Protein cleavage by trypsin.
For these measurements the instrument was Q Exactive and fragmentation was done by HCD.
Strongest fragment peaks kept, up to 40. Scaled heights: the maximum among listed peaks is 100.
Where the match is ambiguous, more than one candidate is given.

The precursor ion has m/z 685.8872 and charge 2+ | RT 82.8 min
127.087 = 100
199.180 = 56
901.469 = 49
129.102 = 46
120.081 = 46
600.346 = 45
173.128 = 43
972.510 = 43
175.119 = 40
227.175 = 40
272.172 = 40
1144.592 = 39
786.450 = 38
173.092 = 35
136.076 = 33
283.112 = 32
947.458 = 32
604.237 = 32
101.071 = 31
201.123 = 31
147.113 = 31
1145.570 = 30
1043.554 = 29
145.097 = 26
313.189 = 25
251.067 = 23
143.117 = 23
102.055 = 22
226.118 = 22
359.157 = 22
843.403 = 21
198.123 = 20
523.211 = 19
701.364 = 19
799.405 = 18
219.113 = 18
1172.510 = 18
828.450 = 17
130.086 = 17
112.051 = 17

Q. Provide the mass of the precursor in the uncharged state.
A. With 1.00728 as the proton mass, (m/z − 1.00728) × 2 = 1369.760 Da.

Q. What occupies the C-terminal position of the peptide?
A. The residue is arginine (R).

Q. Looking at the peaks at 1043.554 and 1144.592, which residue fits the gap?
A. The match is threonine (T): gap 101.038, residue mass 101.048.

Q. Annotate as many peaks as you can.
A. y1 +R 175.119, y6 600.346, y8 +VS 786.450, y9 +D 901.469, y10 +A 972.510, y11 +A 1043.554, y12 +T 1144.592, b2 +LL 227.175, a2 199.180, int TAAD 359.157

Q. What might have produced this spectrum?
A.
1) LLTAADVSPALSGR, 0.99

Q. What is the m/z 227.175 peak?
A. m/z 227.175, ion b2, the first 2 residues (LL), charge 1+.